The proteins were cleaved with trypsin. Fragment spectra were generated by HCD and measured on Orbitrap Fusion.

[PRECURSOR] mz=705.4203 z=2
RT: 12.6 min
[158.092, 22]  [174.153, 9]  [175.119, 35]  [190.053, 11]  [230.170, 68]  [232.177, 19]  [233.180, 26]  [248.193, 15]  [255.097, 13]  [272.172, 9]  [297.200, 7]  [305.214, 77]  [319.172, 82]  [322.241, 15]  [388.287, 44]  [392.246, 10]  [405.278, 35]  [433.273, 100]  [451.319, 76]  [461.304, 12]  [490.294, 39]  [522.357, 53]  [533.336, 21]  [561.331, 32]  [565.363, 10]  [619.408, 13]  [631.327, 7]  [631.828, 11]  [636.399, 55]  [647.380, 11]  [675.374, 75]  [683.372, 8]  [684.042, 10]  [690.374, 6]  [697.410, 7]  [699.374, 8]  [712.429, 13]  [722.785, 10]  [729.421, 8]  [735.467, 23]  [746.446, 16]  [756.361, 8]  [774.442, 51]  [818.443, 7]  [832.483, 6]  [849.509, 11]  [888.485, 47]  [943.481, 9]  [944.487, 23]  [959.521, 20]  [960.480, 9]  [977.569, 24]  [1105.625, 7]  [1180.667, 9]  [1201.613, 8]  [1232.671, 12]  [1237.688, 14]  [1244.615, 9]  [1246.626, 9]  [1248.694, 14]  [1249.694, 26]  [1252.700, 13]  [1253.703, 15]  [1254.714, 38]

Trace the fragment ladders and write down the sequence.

Precursor neutral mass is 1408.826 Da (m/z 705.4203, charge state 2+).

Reading from the C-terminal end, the y series starts at water plus a proton (19.018):
y1 451.319: +432.301 = K(+304.21)
y2 522.357: +71.038 = A
y3 636.399: +114.042 = N
y4 735.467: +99.068 = V
y5 849.509: +114.042 = N
y 977.569: +128.060 = a gap that fits Q, or A + G (order open)
From the final y ion to the full peptide (MH+): 432.26 = Q with the terminal +304.21

b series, reading in from the N-terminus, initial value a proton (1.007):
b1 433.273: +432.266 = Q with the terminal +304.21
b2 490.294: +57.021 = G
b3 561.331: +71.037 = A
b4 675.374: +114.043 = N
b5 774.442: +99.068 = V
b6 888.485: +114.043 = N
b7 959.521: +71.036 = A
Difference between MH+ less water and the last b ion: 432.30 = K(+304.21)

We match the spectrum to (tmtpro)-QGANVNAK(tmtpro), calculated mass 1408.828 Da.

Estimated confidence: 99%
Annotated peaks: tag ion at 305.214 | a1 at 405.278 | b1 at 433.273 | y1 at 451.319 | b2 at 490.294 | y2 at 522.357 | a3 at 533.336 | b3 at 561.331 | y3 at 636.399 | a4 at 647.380 | b4 at 675.374 | y4 at 735.467 | a5 at 746.446 | b5 at 774.442 | y5-NH3 at 832.483 | y5 at 849.509 | b6 at 888.485 | b7 at 959.521 | y7 at 977.569